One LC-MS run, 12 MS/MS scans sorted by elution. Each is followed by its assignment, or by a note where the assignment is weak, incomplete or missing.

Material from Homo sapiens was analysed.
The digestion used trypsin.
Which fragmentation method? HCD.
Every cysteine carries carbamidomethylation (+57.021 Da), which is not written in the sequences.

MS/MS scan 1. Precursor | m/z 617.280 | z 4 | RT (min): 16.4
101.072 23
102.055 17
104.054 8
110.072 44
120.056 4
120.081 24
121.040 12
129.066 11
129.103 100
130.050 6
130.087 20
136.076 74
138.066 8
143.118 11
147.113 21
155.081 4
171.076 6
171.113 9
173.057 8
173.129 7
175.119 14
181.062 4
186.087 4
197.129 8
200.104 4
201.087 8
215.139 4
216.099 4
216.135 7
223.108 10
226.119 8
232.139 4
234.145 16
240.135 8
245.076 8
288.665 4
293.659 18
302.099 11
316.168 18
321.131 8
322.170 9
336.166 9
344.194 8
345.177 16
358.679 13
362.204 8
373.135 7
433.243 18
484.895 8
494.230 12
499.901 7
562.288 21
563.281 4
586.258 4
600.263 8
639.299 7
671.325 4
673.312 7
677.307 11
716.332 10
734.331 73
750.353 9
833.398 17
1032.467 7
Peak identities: 101.072 immonium Q | 102.055 immonium E | 104.054 immonium M | 110.072 immonium H | 129.103 y1-H2O | 130.087 y1-NH3 | 136.076 immonium Y | 147.113 y1 | 173.057 internal GD | 186.087 internal QG | 200.104 internal AQ | 201.087 internal EA | 216.099 internal QS | 216.135 y2-H2O | 234.145 y2 | 245.076 internal DE | 302.099 internal GDE | 344.194 y3-H2O | 345.177 y3-NH3 | 362.204 y3 | 373.135 internal GDEA | 433.243 y4 | 562.288 y5 | 677.307 y6 | 716.332 y7-H2O | 734.331 y7 | 833.398 y8
Suggested sequence: [Acetyl]-HQGVMVGMGQKDCYVGDEAQSK
ID confidence: 0.90
Elemental formula: C101H160N30O36S3 | Share of listed intensity explained: 64% | Observed mass: 2465.091 Da

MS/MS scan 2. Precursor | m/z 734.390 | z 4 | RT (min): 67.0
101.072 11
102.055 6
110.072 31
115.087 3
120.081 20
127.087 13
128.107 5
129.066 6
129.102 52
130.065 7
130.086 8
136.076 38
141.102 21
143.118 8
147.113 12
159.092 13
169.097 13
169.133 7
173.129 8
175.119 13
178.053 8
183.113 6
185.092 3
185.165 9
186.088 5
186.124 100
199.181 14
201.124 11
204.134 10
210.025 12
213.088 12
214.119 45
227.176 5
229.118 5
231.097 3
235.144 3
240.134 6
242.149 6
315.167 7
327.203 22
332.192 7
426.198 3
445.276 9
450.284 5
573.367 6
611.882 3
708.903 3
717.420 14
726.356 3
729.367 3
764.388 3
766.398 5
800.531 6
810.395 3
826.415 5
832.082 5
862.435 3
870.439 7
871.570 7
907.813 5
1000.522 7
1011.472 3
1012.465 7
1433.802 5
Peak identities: 101.072 immonium Q | 110.072 immonium H | 129.102 y1-H2O | 130.086 y1-NH3 | 136.076 immonium Y | 147.113 y1 | 159.092 immonium W | 185.092 internal PD-CO | 186.088 internal QG | 186.124 a2 | 199.181 internal II-CO | 204.134 y2 | 213.088 internal PD | 214.119 b2 | 227.176 internal II | 242.149 internal LQ | 315.167 y3-NH3 | 327.203 b3 | 332.192 y3 | 426.198 internal PDVN | 445.276 y4 | 573.367 y5 | 708.903 y13-NH3^2+ | 717.420 y13^2+ | 800.531 y7 | 832.082 y22^3+ | 871.570 y8 | 1000.522 y18^2+ | 1433.802 y13
Suggested sequence: NVIIWGNHSSTQYPDVNHAKVKLQGK at M+1
ID confidence: 0.85
Elemental formula: C131H205N39O38 | Share of listed intensity explained: 65% | Observed mass: 2933.531 Da (M+1 peak)

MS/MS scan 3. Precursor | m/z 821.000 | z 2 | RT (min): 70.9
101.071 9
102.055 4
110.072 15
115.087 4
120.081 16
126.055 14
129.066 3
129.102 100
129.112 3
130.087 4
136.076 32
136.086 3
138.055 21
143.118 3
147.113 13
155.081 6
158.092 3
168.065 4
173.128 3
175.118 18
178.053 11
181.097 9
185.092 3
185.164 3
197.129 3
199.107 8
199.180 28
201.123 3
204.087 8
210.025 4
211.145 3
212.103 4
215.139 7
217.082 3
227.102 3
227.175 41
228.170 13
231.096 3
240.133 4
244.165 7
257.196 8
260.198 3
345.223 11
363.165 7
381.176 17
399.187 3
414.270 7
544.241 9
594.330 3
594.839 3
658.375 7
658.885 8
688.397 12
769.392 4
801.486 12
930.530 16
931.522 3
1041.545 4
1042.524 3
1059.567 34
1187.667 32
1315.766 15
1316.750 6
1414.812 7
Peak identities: 102.055 immonium E | 129.112 immonium R | 158.092 y1-NH3 | 175.118 y1 | 199.180 a2 | 227.175 b2 | 345.223 y3 | 594.330 y10^2+ | 658.375 y11^2+ | 688.397 y6 | 801.486 y7 | 930.530 y8 | 1041.545 y9-H2O | 1042.524 y9-NH3 | 1059.567 y9 | 1187.667 y10 | 1315.766 y11 | 1414.812 y12
Suggested sequence: ILVKKEELTLEGIR
ID confidence: 0.99
Elemental formula: C74H133N19O22 | Share of listed intensity explained: 37% | Observed mass: 1639.985 Da

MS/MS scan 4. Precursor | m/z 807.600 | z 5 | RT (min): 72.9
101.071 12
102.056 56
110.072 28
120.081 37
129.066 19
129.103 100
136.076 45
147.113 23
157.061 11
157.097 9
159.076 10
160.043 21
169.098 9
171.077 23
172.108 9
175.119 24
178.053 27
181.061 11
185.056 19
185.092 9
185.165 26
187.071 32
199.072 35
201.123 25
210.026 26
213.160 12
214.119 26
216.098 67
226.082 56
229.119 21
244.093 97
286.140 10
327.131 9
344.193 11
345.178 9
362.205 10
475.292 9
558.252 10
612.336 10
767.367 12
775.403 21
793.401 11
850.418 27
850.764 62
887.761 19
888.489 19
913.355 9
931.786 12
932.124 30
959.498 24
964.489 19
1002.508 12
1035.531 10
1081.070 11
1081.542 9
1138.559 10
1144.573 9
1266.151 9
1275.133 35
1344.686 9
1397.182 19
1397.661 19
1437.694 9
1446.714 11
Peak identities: 101.071 immonium Q | 102.056 immonium E | 110.072 immonium H | 129.103 y1-H2O | 136.076 immonium Y | 147.113 y1 | 157.097 internal GV | 159.076 internal TG | 185.165 internal VL-CO | 187.071 internal GE | 201.123 internal VE-CO | 213.160 internal VL | 216.098 a2 | 226.082 b2-H2O | 229.119 internal VE | 244.093 b2 | 286.140 internal EGV | 327.131 b3-H2O | 344.193 y3-H2O | 345.178 y3-NH3 | 362.205 y3 | 475.292 y4 | 612.336 y5 | 775.403 y6 | 793.401 y13-NH3^2+ | 850.418 y21^3+ | 888.489 y7 | 913.355 b10-NH3 | 931.786 y23^3+ | 932.124 y23^3+ M+1 | 1002.508 y25^3+ | 1035.531 y26^3+ | 1266.151 y21-H2O^2+ | 1275.133 y21^2+ | 1397.182 y23^2+ | 1437.694 y24-H2O^2+ | 1446.714 y24^2+
Suggested sequence: NETGGGEGVEVLVN[Deamidated]EPYEKDGEKGQYTHKIYHLQSK
ID confidence: 0.35
Runners-up: NETGGGEGVEVLVNEPYEKDGEKGQ[Deamidated]YTHKIYHLQSK (prob. 0.35); NETGGGEGVEVLVNEPYEKDGEKGQYTHKIYHLQSK at M+1 (prob. 0.20)
Observed mass: 4032.964 Da

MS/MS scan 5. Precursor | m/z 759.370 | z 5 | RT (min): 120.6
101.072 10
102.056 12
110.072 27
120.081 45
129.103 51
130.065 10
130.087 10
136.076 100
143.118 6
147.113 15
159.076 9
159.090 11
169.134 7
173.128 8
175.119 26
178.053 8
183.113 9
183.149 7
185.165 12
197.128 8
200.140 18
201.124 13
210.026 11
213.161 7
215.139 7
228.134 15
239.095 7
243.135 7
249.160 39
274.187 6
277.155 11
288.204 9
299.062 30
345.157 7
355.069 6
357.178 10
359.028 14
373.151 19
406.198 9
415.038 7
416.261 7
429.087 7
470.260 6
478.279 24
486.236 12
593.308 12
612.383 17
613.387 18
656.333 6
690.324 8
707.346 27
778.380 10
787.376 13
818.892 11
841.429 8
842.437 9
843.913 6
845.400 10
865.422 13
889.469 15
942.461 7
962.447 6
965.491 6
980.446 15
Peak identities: 102.056 immonium E | 110.072 immonium H | 120.081 immonium F | 136.076 immonium Y | 159.076 internal SA | 159.090 immonium W | 175.119 y1 | 185.165 internal VL-CO | 213.161 internal VL | 215.139 internal IE-CO | 243.135 internal IE | 249.160 a2 | 274.187 y2 | 277.155 b2 | 406.198 b3 | 478.279 y4 | 593.308 y5 | 690.324 y6-NH3 | 707.346 y6 | 778.380 y7 | 818.892 b13^2+ | 865.422 y8 | 962.447 y9-H2O | 980.446 y9
Suggested sequence: YIEVFKSHRTEMDWVLKHSGPNSADSANDGFVR
ID confidence: 0.90
Elemental formula: C167H250N48O52S | Share of listed intensity explained: 49% | Observed mass: 3791.814 Da

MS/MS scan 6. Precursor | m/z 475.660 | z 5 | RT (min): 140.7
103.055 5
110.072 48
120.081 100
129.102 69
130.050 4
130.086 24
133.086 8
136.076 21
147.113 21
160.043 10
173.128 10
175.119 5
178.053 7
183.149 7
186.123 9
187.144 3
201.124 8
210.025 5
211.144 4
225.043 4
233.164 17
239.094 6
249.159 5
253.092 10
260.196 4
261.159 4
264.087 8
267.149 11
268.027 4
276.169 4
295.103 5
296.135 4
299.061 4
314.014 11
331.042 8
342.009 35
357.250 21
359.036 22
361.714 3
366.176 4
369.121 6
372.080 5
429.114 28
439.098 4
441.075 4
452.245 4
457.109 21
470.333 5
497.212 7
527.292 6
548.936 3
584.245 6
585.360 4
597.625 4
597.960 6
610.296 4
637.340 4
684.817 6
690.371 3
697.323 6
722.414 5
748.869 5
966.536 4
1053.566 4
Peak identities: 110.072 immonium H | 120.081 immonium F | 129.102 y1-H2O | 130.086 y1-NH3 | 136.076 immonium Y | 147.113 y1 | 173.128 internal VT-CO | 183.149 internal IP-CO | 201.124 internal VT | 211.144 internal IP | 233.164 a2 | 253.092 internal HD | 260.196 y2 | 261.159 b2 | 276.169 internal FK | 296.135 internal TGH | 357.250 y3 | 361.714 y6^2+ | 366.176 internal HDI | 470.333 y4 | 497.212 internal PFHD | 527.292 y9^2+ | 585.360 y5 | 610.296 internal PFHDI | 722.414 y6 | 966.536 y8 | 1053.566 y9
Suggested sequence: LFFKNVTGHYISPFHDIPLK at M+1
ID confidence: 0.65
Runners-up: LFFKN[Deamidated]VTGHYISPFHDIPLK (prob. 0.25)
Observed mass: 2373.264 Da (M+1 peak)

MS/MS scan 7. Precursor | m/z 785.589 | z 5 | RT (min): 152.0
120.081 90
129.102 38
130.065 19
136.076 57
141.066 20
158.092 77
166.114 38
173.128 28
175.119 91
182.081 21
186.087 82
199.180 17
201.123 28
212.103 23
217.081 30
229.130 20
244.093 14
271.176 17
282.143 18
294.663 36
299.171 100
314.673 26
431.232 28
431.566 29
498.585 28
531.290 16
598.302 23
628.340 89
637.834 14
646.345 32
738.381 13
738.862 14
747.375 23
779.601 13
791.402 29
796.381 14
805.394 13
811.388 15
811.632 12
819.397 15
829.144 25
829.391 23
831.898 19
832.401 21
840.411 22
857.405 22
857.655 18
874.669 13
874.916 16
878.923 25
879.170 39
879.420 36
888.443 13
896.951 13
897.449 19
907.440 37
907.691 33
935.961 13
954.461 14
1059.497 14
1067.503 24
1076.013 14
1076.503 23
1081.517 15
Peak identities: 120.081 immonium F | 136.076 immonium Y | 158.092 a2 | 166.114 y2^2+ | 173.128 internal LS-CO | 175.119 y1 | 186.087 b2 | 201.123 internal LS | 217.081 internal SE | 244.093 internal NE | 271.176 a3 | 282.143 b3-NH3 | 294.663 y5^2+ | 299.171 b3 | 431.232 y11^3+ | 431.566 y11^3+ M+1 | 498.585 y13^3+ | 598.302 y16^3+ | 637.834 y11-NH3^2+ | 646.345 y11^2+ | 738.862 y13-NH3^2+ | 747.375 y13^2+ | 796.381 y14-NH3^2+ | 831.898 y15-NH3^2+ | 832.401 y15-NH3^2+ M+1 | 840.411 y15^2+ | 888.443 y16-NH3^2+ | 896.951 y16^2+ | 897.449 y16^2+ M+1 | 935.961 b18-NH3^2+ | 954.461 y17^2+ | 1076.013 y19^2+
Suggested sequence: NALLSLAKGDRSEDFGVNEDLADSDARALYEAGERR
ID confidence: 0.90
Elemental formula: C164H263N51O61 | Share of listed intensity explained: 58% | Observed mass: 3922.909 Da

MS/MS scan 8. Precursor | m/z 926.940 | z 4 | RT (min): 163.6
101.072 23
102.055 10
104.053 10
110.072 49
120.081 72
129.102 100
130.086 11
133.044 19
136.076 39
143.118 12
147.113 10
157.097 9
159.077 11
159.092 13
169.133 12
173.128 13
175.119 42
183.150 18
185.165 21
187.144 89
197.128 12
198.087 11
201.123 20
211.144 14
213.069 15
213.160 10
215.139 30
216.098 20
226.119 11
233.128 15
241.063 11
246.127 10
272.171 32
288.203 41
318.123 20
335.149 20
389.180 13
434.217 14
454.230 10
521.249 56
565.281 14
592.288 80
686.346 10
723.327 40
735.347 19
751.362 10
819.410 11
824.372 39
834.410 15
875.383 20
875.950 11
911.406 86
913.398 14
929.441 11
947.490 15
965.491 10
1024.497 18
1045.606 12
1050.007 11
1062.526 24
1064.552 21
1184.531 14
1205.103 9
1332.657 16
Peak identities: 102.055 immonium E | 104.053 immonium M | 120.081 immonium F | 133.044 immonium C(cam) | 159.077 internal AS | 173.128 internal LS-CO | 175.119 y1 | 183.150 internal LP-CO | 187.144 a2 | 197.128 b2-H2O | 198.087 internal NT-H2O | 201.123 internal LS | 211.144 internal LP | 215.139 b2 | 216.098 internal NT | 318.123 y2-NH3 | 335.149 y2 | 434.217 y3 | 454.230 internal PIEN | 521.249 y4 | 592.288 y5 | 723.327 y6 | 819.410 b15^2+ | 824.372 y7 | 875.950 b16^2+ | 911.406 y8 | 947.490 b9-H2O | 965.491 b9 | 1024.497 y9 | 1064.552 b10 | 1184.531 y10
Suggested sequence: TLSDATTKFVSENKN[Deamidated]LPIENTTDCLSTMASVCR
ID confidence: 0.45
Runners-up: TLSDATTKFVSEN[Deamidated]KNLPIENTTDCLSTMASVCR (prob. 0.40)
Observed mass: 3703.731 Da

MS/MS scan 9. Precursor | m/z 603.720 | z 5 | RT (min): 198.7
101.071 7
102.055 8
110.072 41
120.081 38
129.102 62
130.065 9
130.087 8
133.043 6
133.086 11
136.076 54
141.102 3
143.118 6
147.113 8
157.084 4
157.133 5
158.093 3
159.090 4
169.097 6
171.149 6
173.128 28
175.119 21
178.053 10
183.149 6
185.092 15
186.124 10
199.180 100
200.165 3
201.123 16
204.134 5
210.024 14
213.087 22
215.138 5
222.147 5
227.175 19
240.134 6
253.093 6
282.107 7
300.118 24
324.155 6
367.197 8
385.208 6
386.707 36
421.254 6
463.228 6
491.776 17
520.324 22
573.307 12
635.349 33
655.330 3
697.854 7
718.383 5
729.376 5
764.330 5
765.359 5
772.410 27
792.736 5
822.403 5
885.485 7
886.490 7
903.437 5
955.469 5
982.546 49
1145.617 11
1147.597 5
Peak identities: 102.055 immonium E | 110.072 immonium H | 120.081 immonium F | 133.043 immonium C(cam) | 136.076 immonium Y | 158.093 y1-NH3 | 173.128 internal SI-CO | 175.119 y1 | 185.092 internal PD-CO | 186.124 internal GK | 199.180 a2 | 201.123 internal SI | 213.087 internal PD | 227.175 b2 | 253.093 internal HD | 282.107 internal PDS-H2O | 300.118 internal PDS | 386.707 y6^2+ | 421.254 y3 | 463.228 internal PLHD | 491.776 y8^2+ | 520.324 y4 | 573.307 y9^2+ | 635.349 y5 | 729.376 y12-NH3^2+ | 772.410 y6 | 792.736 y20^3+ | 885.485 y7 | 886.490 y7 M+1 | 982.546 y8 | 1145.617 y9
Suggested sequence: LIPDSIGKDIEKACQ[Deamidated]SIYPLHDVFVR
ID confidence: 0.45
Runners-up: LIPDSIGKDIEKACQSIYPLHDVFVR at M+1 (prob. 0.40)
Observed mass: 3013.564 Da

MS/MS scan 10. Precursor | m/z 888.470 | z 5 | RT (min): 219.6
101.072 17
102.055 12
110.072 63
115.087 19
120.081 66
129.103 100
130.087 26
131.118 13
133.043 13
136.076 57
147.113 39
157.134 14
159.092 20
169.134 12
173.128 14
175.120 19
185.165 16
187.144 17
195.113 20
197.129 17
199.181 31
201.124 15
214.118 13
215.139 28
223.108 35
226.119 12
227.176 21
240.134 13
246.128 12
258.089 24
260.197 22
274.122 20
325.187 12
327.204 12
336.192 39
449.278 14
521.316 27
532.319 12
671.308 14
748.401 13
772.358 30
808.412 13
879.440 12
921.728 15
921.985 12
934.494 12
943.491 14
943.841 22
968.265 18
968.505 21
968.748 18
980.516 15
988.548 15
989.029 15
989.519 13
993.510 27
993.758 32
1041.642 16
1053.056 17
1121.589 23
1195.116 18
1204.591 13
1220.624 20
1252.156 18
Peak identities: 101.072 immonium Q | 102.055 a1 | 110.072 immonium H | 120.081 immonium F | 129.103 y1-H2O | 130.087 y1-NH3 | 133.043 immonium C(cam) | 136.076 immonium Y | 147.113 y1 | 214.118 internal GGV | 215.139 a2 | 260.197 y2 | 325.187 internal PQV | 327.204 internal IGGV | 521.316 y9^2+ | 943.491 y25^3+ | 988.548 y17^2+ | 1053.056 y18^2+ | 1121.589 y19^2+ | 1195.116 y20^2+
Suggested sequence: Q[Deamidated]LLLTADDRVNPCIGGVILFHETLYQKADDGRPFPQVIK
ID confidence: 0.30
Runners-up: QLLLTADDRVN[Deamidated]PCIGGVILFHETLYQKADDGRPFPQVIK (prob. 0.15); QLLLTADDRVNPCIGGVILFHETLYQKADDGRPFPQVIK at M+1 (prob. 0.10)
Observed mass: 4437.314 Da

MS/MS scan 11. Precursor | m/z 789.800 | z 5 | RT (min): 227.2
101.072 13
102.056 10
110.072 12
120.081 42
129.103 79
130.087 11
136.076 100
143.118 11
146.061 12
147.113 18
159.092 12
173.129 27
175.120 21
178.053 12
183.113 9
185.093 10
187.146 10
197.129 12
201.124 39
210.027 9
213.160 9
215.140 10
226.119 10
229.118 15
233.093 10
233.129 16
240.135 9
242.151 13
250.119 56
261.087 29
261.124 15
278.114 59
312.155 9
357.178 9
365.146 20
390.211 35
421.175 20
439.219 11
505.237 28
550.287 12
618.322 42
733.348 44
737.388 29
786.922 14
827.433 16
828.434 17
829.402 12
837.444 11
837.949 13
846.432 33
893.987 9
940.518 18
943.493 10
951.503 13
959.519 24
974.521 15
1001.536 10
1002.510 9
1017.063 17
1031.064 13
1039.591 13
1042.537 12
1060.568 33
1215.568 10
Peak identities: 101.072 immonium Q | 136.076 immonium Y | 173.129 internal TV-CO | 175.120 y1 | 183.113 internal TV-H2O | 185.093 internal SP | 187.146 internal TI-CO | 197.129 internal TI-H2O | 201.124 internal TV | 213.160 internal IV | 215.140 internal TI | 229.118 internal ID | 233.129 internal PY-CO | 242.151 internal QI | 250.119 a2 | 261.087 b2-NH3 | 261.124 internal PY | 278.114 b2 | 357.178 internal DQI | 365.146 b3 | 390.211 y3 | 505.237 y4 | 618.322 y5 | 733.348 y6 | 737.388 y13^2+ | 786.922 y14^2+ | 829.402 y7-NH3 | 837.444 y15^2+ | 837.949 y15^2+ M+1 | 846.432 y7 | 893.987 y16^2+ | 943.493 y25^3+ | 951.503 y17^2+ | 959.519 y8 | 1060.568 y9
Suggested sequence: NYSPYYNTIDDLKDQIVDLTVGNNKTLLDIDNTR at M+1
ID confidence: 0.85
Elemental formula: C172H271N45O61 | Share of listed intensity explained: 65% | Observed mass: 3943.964 Da (M+1 peak)

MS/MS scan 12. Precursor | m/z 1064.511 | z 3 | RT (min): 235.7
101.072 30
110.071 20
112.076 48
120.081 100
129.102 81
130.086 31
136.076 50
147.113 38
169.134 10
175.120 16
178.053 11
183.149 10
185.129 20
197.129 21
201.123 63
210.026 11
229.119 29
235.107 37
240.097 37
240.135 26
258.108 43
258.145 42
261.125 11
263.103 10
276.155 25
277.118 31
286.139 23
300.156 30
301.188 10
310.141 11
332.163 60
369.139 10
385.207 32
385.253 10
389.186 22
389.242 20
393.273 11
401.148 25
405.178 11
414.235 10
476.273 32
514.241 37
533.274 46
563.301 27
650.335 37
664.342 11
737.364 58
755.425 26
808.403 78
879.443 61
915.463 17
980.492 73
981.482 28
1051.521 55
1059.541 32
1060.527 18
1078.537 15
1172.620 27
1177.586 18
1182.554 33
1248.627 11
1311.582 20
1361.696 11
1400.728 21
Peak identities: 120.081 immonium F | 129.102 y1-H2O | 130.086 y1-NH3 | 136.076 immonium Y | 147.113 y1 | 258.145 y2-H2O | 276.155 y2 | 300.156 internal ALD | 389.242 y3 | 476.273 y4 | 563.301 y5 | 650.335 y6 | 737.364 y7 | 808.403 y8 | 879.443 y9 | 980.492 y10 | 1051.521 y11 | 1182.554 y12
Suggested sequence: [Acetyl]-DIKEKLCYVALDFENEMATAASSSSLEK
ID confidence: 0.90
Elemental formula: C137H219N33O50S2 | Share of listed intensity explained: 45% | Observed mass: 3190.511 Da